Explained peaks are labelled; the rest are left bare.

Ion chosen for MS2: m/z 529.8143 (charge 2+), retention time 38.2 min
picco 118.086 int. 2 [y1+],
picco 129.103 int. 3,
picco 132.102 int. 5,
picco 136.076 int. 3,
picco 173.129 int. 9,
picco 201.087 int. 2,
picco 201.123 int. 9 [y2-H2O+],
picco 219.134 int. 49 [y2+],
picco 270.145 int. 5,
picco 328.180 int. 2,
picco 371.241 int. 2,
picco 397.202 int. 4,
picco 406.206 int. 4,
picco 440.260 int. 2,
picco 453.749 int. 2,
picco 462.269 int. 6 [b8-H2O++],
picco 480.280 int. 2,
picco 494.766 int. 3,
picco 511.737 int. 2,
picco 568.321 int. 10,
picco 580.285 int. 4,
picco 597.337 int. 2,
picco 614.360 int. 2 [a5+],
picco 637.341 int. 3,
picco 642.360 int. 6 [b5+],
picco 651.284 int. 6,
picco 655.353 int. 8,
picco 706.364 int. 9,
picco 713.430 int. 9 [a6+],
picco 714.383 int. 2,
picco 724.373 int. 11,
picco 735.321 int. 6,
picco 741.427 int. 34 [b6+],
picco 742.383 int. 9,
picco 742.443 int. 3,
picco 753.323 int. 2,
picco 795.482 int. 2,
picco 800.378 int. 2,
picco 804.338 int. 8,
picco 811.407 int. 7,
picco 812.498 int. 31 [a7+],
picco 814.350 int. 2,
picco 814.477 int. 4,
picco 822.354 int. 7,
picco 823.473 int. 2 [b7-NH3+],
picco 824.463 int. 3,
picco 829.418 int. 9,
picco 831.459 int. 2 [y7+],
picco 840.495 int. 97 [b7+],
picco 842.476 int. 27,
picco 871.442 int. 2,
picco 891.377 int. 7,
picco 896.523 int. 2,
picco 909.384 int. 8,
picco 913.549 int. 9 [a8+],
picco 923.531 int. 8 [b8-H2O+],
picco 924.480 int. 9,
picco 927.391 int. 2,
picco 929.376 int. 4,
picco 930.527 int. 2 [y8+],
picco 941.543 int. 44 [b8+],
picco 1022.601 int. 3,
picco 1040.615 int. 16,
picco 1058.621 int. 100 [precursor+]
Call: KVREEVVTV (confidence 99%)
Modifications: none; Chemical formula: C46H83N13O15; Calculated mass: 1057.6132 Da; Mass error: +0.8 ppm; Bonds covered: 6 of 8; From protein: Fibronectin (FN1, P02751); Position in protein: 2273-2281; Species: Homo sapiens; Precursor neutral mass: 1057.614 Da; Order not fixed by the main ion series: R3-E5

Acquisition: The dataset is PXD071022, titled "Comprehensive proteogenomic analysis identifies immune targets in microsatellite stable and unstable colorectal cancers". The specimen is from Homo sapiens. The sample: material: primary tumor tissue (colon); clinical group: colorectal adenocarcinoma; extract: HLA class I peptides (W6/32 immunoprecipitation). The spectra come from peptides that were not subjected to protease digestion. The spectra were recorded on Orbitrap Ascend.